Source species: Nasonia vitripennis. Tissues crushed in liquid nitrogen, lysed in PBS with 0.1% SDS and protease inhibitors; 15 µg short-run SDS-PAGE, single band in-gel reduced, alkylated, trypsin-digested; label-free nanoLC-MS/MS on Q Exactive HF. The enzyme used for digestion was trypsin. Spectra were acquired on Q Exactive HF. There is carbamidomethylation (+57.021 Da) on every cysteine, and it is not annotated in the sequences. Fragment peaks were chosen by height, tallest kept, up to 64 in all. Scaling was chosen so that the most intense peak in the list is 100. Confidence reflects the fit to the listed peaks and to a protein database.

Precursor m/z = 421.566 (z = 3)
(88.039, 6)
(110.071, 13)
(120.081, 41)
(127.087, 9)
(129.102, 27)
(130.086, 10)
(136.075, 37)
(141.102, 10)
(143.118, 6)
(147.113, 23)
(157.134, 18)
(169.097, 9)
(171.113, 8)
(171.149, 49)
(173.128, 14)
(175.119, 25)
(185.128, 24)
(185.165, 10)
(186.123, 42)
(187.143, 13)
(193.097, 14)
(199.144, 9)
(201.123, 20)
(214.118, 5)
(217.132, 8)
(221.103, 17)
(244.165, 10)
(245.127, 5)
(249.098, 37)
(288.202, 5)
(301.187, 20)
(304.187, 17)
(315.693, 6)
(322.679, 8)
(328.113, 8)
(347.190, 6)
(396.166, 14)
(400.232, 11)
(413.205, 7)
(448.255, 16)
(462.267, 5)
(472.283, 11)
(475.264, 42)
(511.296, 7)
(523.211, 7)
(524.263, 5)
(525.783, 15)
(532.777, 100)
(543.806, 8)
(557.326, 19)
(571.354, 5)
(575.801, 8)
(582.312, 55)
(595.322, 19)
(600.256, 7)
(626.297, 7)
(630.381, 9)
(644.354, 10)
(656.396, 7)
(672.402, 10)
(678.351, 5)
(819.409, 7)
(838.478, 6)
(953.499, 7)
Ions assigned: y1 175.119, y2 288.202, y4^2 304.187, y7^2 475.264, y8^2 532.777, y9^2 582.312, b2 199.144, y6-17 819.409, a2 171.149, immonium D 88.039, immonium Y 136.075
Assignment: VVDLNDRYLR - very high
Theoretical neutral mass: 1261.6779 Da
Share of listed intensity explained: 35%
Cleavages seen: 6 of 9
Residues whose order the peaks leave open: L4-D6, R7-Y8